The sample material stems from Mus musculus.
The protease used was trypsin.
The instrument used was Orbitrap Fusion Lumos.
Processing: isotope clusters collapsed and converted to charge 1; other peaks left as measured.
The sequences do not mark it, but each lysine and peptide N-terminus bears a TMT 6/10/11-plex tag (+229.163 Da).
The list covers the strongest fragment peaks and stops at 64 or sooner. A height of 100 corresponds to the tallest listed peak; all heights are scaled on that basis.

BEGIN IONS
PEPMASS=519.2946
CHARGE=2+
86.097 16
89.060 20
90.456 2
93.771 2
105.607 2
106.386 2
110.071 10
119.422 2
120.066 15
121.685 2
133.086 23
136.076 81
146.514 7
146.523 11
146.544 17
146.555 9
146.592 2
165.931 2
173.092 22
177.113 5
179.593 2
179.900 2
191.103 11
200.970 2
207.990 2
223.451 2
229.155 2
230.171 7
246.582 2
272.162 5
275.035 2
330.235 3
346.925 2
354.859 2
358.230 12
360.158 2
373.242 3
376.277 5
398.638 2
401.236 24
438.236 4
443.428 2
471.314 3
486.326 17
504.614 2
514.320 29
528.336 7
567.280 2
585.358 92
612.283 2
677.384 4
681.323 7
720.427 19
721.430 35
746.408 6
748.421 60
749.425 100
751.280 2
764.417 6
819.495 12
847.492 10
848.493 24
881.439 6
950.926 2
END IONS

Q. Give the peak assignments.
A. y1 +T (120.066); y2 +A (191.103); y6 (567.280); b1 +Q (358.230); b2 +L (471.314); b3 +G (528.336); b4 +G (585.358); b5 +Y (748.421); b6 +V (847.492); y2-H2O (173.092); y3-H2O (272.162); a1 (330.235); a5 (720.427); a6 (819.495); immonium L/I (86.097); immonium Y (136.076); cleaved tag (230.171)

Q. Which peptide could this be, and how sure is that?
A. QLGGYVAT 99%

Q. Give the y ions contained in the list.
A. y1, y2 and y6.

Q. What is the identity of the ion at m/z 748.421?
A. At m/z 748.421: b5, corresponding to the first 5 residues (QLGGY), charge 1+.